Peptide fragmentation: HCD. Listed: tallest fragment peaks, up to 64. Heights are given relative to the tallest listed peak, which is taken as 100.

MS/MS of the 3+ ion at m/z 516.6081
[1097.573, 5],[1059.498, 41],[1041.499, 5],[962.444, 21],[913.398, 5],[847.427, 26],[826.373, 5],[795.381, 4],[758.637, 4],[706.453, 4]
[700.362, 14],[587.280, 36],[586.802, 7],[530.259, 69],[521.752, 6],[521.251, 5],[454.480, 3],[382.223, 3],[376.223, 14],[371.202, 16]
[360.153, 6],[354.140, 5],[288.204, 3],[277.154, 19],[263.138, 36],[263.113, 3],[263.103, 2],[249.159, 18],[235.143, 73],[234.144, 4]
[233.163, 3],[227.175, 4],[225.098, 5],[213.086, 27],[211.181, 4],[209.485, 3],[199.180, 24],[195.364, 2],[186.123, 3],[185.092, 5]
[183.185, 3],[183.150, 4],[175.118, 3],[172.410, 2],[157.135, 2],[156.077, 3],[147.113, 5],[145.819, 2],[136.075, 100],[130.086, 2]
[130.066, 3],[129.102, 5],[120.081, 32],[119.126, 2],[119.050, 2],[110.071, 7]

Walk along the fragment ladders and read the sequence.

From precursor m/z 516.6081 and charge 3+, the neutral mass comes to 1546.802 Da.

With water plus a proton (19.018) as the starting point, the y ladder from the C-terminus reads:
y1 147.113: +128.095 = K
y2 234.144: +87.031 = S
y3 371.202: +137.058 = H
y5 587.280: +216.078 = possibly D + T, or E + S
y6 700.362: +113.082 = L/I
y7 847.427: +147.065 = F
y8 962.444: +115.017 = D
y9 1059.498: +97.054 = P
End of the y ladder to MH+: 488.31 = residues not identified by this step

Here is the b series, read from the N-terminus and starting from a proton (1.007):
b2 263.138: +262.131 = possibly V + Y
b3 376.223: +113.085 = L/I

Given the precursor mass, the b ion at 376.223 and the y ion at 1059.498 break bonds that are 113.10 apart: L/I

Result: [gap 262.131]LLPDFL[gap 216.078]HSK, incomplete where a mass is shown. L is written for L/I.

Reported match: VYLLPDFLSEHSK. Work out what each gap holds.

Gap 262.131 -> VY (262.132)
Gap 216.078 -> SE (216.075)
The peptide's calculated mass is 1546.803 Da.

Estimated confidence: 99%
Assigned peaks: 147.113: y1 +K, 234.144: y2 +S, 371.202: y3 +H, 587.280: y5 +SE, 700.362: y6 +L, 847.427: y7 +F, 962.444: y8 +D, 1059.498: y9 +P, 530.259: y9++, 586.802: y10++ +L, 263.138: b2 +VY, 376.223: b3 +L, 129.102: y1-H2O, 130.086: y1-NH3, 1041.499: y9-H2O, 521.251: y9-H2O++, 521.752: y9-NH3++, 235.143: a2, 185.092: internal PD-CO, 199.180: internal LL-CO, 213.086: internal PD, 225.098: internal HS, 227.175: internal LL, 249.159: internal YL-CO, 263.103: internal DF, 277.154: internal YL, 354.140: internal SEH, 360.153: internal PDF, 110.071: immonium H, 120.081: immonium F, 136.075: immonium Y